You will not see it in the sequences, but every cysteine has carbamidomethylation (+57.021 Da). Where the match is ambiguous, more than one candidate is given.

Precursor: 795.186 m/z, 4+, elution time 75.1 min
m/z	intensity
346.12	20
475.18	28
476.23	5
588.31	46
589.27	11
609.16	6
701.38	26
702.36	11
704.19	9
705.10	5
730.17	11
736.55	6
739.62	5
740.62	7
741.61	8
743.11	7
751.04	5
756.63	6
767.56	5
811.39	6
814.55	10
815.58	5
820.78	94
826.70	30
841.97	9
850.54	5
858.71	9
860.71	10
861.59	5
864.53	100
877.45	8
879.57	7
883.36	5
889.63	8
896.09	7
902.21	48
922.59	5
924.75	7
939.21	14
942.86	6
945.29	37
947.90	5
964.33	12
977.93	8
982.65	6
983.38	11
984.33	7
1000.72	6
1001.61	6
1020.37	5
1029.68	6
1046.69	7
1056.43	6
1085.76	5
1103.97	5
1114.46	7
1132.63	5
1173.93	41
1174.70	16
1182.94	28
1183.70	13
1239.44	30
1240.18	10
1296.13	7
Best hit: KVGLAPGDVEQVTLALGAGADKDGTLLLEGGGR, 90%
Modified residues: none | Elemental formula: C137H233N39O47 | Intensity explained: 51% | Backbone bonds with an ion: 8 of 32 | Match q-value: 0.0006 | Protein's organism: Mus musculus | Precursor neutral mass: 3176.715 Da | Order taken from the database: K1-A15, L16-A18, G19-A20, D21-T25, G30-R33
Interpreted peaks:
346.12	20	y4
475.18	28	y5
476.23	5	y5 iso1
588.31	46	y6
589.27	11	y6 iso1
609.16	6	?
701.38	26	y7
702.36	11	y7 iso1
704.19	9	?
705.10	5	?
730.17	11	y15++ or b23-H2O+++
736.55	6	?
739.62	5	?
740.62	7	?
741.61	8	?
743.11	7	?
751.04	5	?
756.63	6	?
767.56	5	?
811.39	6	?
814.55	10	y8
815.58	5	y8 iso1
820.78	94	?
826.70	30	b26+++
841.97	9	?
850.54	5	y18++
858.71	9	?
860.71	10	b18++
861.59	5	?
864.53	100	b27+++
877.45	8	?
879.57	7	?
883.36	5	?
889.63	8	?
896.09	7	?
902.21	48	b28+++
922.59	5	?
924.75	7	b20++
939.21	14	?
942.86	6	?
945.29	37	b29+++
947.90	5	?
964.33	12	?
977.93	8	?
982.65	6	?
983.38	11	?
984.33	7	?
1000.72	6	?
1001.61	6	?
1020.37	5	?
1029.68	6	?
1046.69	7	?
1056.43	6	?
1085.76	5	?
1103.97	5	?
1114.46	7	?
1132.63	5	?
1173.93	41	?
1174.70	16	?
1182.94	28	b25++
1183.70	13	?
1239.44	30	b26++
1240.18	10	?
1296.13	7	?

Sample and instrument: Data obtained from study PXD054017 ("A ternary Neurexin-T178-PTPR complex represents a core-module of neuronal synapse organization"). Species listed for the study: Mus musculus and Rattus norvegicus. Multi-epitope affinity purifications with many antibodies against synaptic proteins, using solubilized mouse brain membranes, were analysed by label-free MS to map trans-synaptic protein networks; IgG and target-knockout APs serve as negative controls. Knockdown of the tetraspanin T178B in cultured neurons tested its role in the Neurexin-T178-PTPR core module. The sample: material: brain membrane fraction; treatment: affinity purification with anti-NRX1-3; method: Orbitrap Elite, CID top10. Proteins were cut into peptides with trypsin. Fragmentation: CID. Fragment masses are of low resolution, good to about 0.5 m/z.